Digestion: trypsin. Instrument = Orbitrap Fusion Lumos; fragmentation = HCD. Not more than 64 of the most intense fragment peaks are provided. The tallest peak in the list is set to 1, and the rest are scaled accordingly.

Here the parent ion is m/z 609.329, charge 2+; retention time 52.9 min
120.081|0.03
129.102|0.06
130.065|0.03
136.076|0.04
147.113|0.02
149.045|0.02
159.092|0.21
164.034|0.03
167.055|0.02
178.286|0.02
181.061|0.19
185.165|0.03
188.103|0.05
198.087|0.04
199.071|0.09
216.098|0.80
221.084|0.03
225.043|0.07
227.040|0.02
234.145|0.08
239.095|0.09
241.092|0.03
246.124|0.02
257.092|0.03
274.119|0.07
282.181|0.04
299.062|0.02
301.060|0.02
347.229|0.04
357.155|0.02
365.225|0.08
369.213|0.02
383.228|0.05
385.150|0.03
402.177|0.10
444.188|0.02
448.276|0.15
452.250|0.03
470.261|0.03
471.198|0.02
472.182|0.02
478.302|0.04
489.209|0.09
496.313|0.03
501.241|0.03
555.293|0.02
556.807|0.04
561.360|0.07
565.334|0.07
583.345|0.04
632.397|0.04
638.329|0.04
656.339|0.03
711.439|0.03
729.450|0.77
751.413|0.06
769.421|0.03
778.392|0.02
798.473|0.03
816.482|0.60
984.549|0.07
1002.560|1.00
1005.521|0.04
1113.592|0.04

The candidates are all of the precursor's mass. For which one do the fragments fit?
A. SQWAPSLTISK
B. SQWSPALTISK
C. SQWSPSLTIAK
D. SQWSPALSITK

B
Matching the b and y ions to the spectrum gives 9 for A, 13 for B, 9 for C and 11 for D.

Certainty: near certain, 99%
Assigned peaks:
129.102	y1-H2O
147.113	y1
159.092	immonium W
188.103	a2
198.087	b2-H2O
199.071	b2-NH3
216.098	b2
234.145	y2
246.124	int WS-CO
274.119	int WS
282.181	int PAL
347.229	y3
365.225	y7++
369.213	int SPAL
383.228	int PALT
385.150	b3-NH3
402.177	b3
448.276	y4
471.198	b4-H2O
472.182	b4-NH3
489.209	b4
496.313	int PALTI
556.807	y10-H2O++
561.360	y5
583.345	int PALTIS
632.397	y6
711.439	y7-H2O
729.450	y7
798.473	y8-H2O
816.482	y8
984.549	y9-H2O
1002.560	y9
1113.592	y10-NH3